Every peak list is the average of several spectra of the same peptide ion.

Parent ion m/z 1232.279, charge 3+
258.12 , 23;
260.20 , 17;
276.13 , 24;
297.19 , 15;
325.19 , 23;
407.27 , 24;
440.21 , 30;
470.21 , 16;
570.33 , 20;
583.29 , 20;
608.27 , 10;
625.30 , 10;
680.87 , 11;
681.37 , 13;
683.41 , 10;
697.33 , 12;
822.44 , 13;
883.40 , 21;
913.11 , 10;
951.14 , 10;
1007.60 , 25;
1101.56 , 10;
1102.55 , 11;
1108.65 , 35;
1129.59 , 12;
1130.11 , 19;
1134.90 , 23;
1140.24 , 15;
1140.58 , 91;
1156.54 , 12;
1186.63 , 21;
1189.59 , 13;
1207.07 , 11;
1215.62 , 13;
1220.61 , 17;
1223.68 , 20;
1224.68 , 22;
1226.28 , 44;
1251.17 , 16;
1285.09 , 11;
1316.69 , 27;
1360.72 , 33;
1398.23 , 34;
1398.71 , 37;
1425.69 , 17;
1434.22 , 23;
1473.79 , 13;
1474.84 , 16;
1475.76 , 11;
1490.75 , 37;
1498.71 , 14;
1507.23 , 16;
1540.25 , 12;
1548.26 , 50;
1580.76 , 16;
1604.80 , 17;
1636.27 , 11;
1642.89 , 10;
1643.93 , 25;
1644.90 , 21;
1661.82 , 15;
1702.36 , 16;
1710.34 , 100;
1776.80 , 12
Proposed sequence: QFPNIDNAYMELGTN(deam)RADAVLHDTPNILYFIK (near certain)
Modified residues: deamidation on N15 | Theoretical neutral mass: 3693.8137 Da | Bonds covered: 22 of 31 | Protein: Glutamine-binding periplasmic protein (glnH, P0AEQ3) | Protein's organism: Escherichia coli | Residues whose order the peaks leave open: N7-A8, T14-D18, A19-V20, P25-I27, I31-K32
Peak annotations: y30^2 at 1710.34, y30^3 at 1140.58, y27^2 at 1548.26, prec-H2O^3 at 1226.28, y24^2+i at 1398.71, y26^2 at 1490.75, y9 at 1108.65, y24^2 at 1398.23, y11 at 1360.72, internal PNID at 440.21, y23^2 at 1316.69, y14 at 1643.93, y8 at 1007.60, b2 at 276.13, y3 at 407.27, internal PNI at 325.19, b2-H2O at 258.12, y10+i at 1224.68, b8-NH3 at 883.40, y21^2 at 1186.63, y4 at 570.33, b5-NH3 at 583.29, y10 at 1223.68, y20^2 at 1130.11, y28^2 at 1604.80, y2 at 260.20, b4-NH3 at 470.21, y22^2 at 1251.17, y29^2 at 1661.82, y11^2+i at 681.37, y14^2 at 822.44, y12 at 1473.79, y31^3 at 1189.59, b6-H2O at 697.33, y11^2 at 680.87, b23-H2O^2 at 1285.09, b29-NH3^2 at 1636.27, y5 at 683.41, internal PNIDNA at 625.30, y19^2 at 1101.56

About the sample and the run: The material is from Escherichia coli. Method used for fragmentation: HCD.